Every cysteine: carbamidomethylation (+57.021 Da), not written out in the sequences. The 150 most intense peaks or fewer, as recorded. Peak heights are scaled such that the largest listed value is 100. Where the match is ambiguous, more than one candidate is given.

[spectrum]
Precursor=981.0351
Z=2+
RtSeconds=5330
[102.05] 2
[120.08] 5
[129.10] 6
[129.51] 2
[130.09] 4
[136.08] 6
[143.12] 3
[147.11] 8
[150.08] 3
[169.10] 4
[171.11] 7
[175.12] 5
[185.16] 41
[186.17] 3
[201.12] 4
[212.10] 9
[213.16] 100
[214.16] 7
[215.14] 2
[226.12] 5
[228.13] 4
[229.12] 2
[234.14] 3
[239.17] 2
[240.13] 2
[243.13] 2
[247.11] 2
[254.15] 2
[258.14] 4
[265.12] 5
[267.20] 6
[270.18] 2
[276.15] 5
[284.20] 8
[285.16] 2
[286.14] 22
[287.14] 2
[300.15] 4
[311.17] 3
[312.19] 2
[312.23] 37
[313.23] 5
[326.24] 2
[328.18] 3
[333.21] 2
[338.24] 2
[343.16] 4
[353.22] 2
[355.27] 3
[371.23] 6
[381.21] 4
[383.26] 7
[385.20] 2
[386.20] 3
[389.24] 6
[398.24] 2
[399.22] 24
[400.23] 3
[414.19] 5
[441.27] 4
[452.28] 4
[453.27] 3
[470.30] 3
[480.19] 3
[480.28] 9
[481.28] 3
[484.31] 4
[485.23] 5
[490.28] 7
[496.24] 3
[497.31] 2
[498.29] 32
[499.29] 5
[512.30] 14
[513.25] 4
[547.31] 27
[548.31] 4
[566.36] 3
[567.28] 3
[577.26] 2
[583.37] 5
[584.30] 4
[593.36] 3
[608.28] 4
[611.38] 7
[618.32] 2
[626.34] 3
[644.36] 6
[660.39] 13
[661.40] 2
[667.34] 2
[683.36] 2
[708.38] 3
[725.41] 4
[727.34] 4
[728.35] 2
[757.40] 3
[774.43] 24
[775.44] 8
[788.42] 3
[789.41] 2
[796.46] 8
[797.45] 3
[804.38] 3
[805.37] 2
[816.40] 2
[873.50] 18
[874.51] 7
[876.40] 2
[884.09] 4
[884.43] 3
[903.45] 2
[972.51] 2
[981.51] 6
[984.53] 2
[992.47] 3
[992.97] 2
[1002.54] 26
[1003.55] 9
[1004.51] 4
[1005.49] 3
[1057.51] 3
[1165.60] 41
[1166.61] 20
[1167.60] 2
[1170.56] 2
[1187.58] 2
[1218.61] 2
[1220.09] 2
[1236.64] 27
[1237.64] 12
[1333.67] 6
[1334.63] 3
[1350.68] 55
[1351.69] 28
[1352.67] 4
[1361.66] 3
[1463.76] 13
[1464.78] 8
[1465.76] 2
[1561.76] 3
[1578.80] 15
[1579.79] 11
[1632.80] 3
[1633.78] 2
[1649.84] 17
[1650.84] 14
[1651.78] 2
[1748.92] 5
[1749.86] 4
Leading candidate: VLVADINAYEVNLGTLEK
Estimated probability: 99%
Alternative assignments: none
Modified residues: none
Calculated monoisotopic mass: 1960.0517 Da
Precursor error: +2.0 ppm
Share of listed intensity explained: 76%
Bonds covered: 16 of 17
Protein match: Uncharacterized protein (AXG93_3017s1260, A0A176WJJ2)
Residues: 119-136
Protein's organism: Marchantia polymorpha
Labelled peaks: b2 = 213.16, y12 = 1350.68, a2 = 185.16, y10 = 1165.60, b3 = 312.23, b5 = 498.29, y12+i = 1351.69, y11 = 1236.64, y5 = 547.31, y9 = 1002.54, y7 = 774.43, internal-LVAD = 399.22, internal-VAD = 286.14, y10+i = 1166.61, y8 = 873.50, y15 = 1649.84, y14 = 1578.80, y15+i = 1650.84, y13 = 1463.76, y6 = 660.39, y11+i = 1237.64, y14+i = 1579.79, b5-H2O = 480.28, y9+i = 1003.55, y1 = 147.11, y13+i = 1464.78, b8 = 796.46, y7+i = 775.44, internal-LVA = 284.20, b4 = 383.26, b2+i = 214.16, b6 = 611.38, y4 = 490.28, internal-VA = 171.11, y8+i = 874.51, y3 = 389.24, y1-H2O = 129.10, imm Y = 136.08, y3-H2O = 371.23, b5+i = 499.29, internal-ADIN = 414.19, y2 = 276.15, b3+i = 313.23, internal-ADI = 300.15, internal-IN = 228.13, internal-DI-CO = 201.12, y2-H2O = 258.14, y1-NH3 = 130.09, internal-DIN = 343.16, b7 = 725.41, y5+i = 548.31, y7-NH3 = 757.40, a5 = 470.30, internal-LVAD+i = 400.23, a2+i = 186.17, y15-NH3 = 1632.80, y14-NH3 = 1561.76, internal-VA-CO = 143.12, b7-NH3 = 708.38, internal-NLGT = 386.20, b6-H2O = 593.36, b5-H2O+i = 481.28, a4 = 355.27, internal-TL = 215.14, imm E = 102.05, internal-NLG = 285.16, y9-H2O = 984.53, internal-VAD+i = 287.14, internal-DI = 229.12, internal-LE = 243.13, precursor-NH3(2+) = 972.51

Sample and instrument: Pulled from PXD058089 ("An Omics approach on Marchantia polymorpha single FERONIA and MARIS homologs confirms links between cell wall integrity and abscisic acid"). The sample was obtained from Marchantia polymorpha. Sample conditions: run type: fraction series; material: thallus with rhizoids; pooled conditions: Tak-1, Tak-2, Mpfer-1, Mpmri-1; extract: strong cation exchange fractionation; fraction: SCX fraction 6. Digest: trypsin. The instrument was Q Exactive Plus, and the fragmentation method was HCD.